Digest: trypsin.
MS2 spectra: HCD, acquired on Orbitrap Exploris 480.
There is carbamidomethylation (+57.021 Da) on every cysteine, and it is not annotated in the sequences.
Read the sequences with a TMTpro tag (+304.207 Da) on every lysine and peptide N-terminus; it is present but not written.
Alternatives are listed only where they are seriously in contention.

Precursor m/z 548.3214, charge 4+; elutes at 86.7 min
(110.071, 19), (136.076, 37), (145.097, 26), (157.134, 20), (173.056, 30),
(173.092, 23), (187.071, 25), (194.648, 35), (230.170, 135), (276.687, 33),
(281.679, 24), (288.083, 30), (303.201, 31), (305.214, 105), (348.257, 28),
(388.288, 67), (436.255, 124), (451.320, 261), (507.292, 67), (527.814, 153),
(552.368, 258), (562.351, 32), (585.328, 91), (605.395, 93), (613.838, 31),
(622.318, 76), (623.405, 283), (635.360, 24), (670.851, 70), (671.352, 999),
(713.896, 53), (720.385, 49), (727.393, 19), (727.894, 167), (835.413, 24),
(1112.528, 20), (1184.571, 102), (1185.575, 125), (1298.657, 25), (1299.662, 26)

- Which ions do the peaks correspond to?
  145.097 [int(AT-28)], 173.056 [int(DG)], 173.092 [int(AT)], 187.071 [int(AD)], 276.687 [y2^2+], 288.083 [int(DGD)], 303.201 [y3-18^2+], 305.214 [intact tag], 436.255 [b1], 451.320 [y1], 507.292 [b2], 527.814 [b4^2+], 552.368 [y2], 585.328 [b5^2+], 605.395 [y3-18], 613.838 [b6^2+], 622.318 [b3], 623.405 [y3], 671.352 [b7^2+], 720.385 [int(DKDG)], 727.894 [b8^2+]

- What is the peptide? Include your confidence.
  {"MADKDGDLIATK": "confident"}

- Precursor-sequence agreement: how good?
  The theoretical m/z is 548.3210, which gives an error of +0.8 ppm.

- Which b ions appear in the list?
  b1, b2, b3, b4, b5, b6, b7 and b8.